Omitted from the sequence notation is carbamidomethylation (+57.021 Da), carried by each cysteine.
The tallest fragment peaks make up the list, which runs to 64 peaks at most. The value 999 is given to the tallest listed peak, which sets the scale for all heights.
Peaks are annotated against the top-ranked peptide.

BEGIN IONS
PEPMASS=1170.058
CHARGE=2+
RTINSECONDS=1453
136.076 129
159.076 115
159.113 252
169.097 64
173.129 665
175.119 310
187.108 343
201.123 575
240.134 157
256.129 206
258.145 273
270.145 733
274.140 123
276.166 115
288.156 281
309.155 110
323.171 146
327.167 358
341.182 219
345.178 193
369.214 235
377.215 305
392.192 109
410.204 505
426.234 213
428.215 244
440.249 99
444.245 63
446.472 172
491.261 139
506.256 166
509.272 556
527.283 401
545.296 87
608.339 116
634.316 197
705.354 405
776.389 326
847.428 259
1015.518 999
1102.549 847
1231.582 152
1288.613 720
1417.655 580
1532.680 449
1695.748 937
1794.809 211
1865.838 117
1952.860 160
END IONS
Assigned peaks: 175.119 is y1, 276.166 is y2, 377.215 is y3, 506.256 is y4, 634.316 is y5, 705.354 is y6, 776.389 is y7, 847.428 is y8, 1015.518 is y10, 1102.549 is y11, 1231.582 is y12, 1288.613 is y13, 1417.655 is y14, 1532.680 is y15, 1695.748 is y16, 1794.809 is y17, 1865.838 is y18, 201.123 is b2, 288.156 is b3, 545.296 is b6, 270.145 is b3-H2O, 369.214 is b4-H2O, 527.283 is b6-H2O, 173.129 is a2, 159.076 is internal SA, 159.113 is internal VS-CO, 169.097 is internal PA, 187.108 is internal VS, 240.134 is internal PAA, 256.129 is internal SPA, 258.145 is internal VSA, 274.140 is internal SVS, 327.167 is internal SPAA, 345.178 is internal SVSA, 136.076 is imm(Y)
Best candidate: TVSVSAVYDEGESPAAAAQETTR
Match confidence: secure, 99%
Modified residues: none | Theoretical neutral mass: 2338.0925 Da | Explained intensity: 81% | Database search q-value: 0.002 | From protein: Type XII collagen alpha 1 chain (COL12A1, Q95M01) | Location: 67-89 | Precursor neutral mass: 2338.101 Da | Termini: one end was not made by the enzyme | Residues whose order the peaks leave open: T1-V2, V4-S5, P14-A15

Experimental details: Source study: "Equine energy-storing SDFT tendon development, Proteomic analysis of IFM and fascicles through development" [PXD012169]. The sample was obtained from Equus caballus. The sample: material: superficial digital flexor tendon fascicles; time: 0 days (not weight-bearing). Digested with trypsin. Acquisition was done on Q Exactive.